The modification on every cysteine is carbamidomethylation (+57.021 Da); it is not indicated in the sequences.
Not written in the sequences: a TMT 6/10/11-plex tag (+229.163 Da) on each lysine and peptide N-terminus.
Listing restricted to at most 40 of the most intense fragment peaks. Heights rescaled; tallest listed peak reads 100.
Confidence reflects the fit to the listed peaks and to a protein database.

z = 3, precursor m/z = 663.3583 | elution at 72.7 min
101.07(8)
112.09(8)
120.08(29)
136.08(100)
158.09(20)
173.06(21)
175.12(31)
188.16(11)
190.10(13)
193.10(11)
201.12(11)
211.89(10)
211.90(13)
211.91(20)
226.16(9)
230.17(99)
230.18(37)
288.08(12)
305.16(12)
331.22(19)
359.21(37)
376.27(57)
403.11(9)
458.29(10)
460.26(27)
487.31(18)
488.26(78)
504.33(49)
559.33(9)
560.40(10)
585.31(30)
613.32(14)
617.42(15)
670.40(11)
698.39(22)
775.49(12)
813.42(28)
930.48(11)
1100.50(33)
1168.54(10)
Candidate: EEPLDGDDIGTLQK
Posterior probability: 99%
Could also be: none close
Modified residues: only the fixed ones | Chemical formula: C80[13C]8H144N18[15N]2O31 | Calculated mass: 1987.0515 Da | Backbone bonds with an ion: 10 of 13 | Measured neutral mass: 1987.053 Da | Order not shown by the fragments: G6-D8, G10-T11
Ion assignments: y1 +K 376.27 | y2 +Q 504.33 | y3 +L 617.42 | y5 +GT 775.49 | b1 +E 359.21 | b2 +E 488.26 | b3 +P 585.31 | b4 +L 698.39 | b5 +D 813.42 | b8 +GDD 1100.50 | y2-NH3 487.31 | a1 331.22 | a2 460.26 | a4 670.40 | int(DG) 173.06 | int(DGD) 288.08 | int(DGDD) 403.11 | imm(Q) 101.07 | intact tag 230.17

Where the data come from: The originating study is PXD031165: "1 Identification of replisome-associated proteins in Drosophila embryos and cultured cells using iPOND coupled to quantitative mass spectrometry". In terms of species, the sample is from Drosophila melanogaster. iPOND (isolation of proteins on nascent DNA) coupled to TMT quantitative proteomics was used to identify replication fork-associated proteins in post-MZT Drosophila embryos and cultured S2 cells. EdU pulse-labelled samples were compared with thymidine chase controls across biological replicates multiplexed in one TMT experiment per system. The sample: material: whole embryos; time: 3-5 h after egg laying (post-MZT); extract: iPOND streptavidin pull-down of EdU-labelled nascent chromatin; multiplexed conditions: EdU pulse and thymidine chase replicates. Proteolytic enzyme: trypsin. Note that fragmentation was by HCD.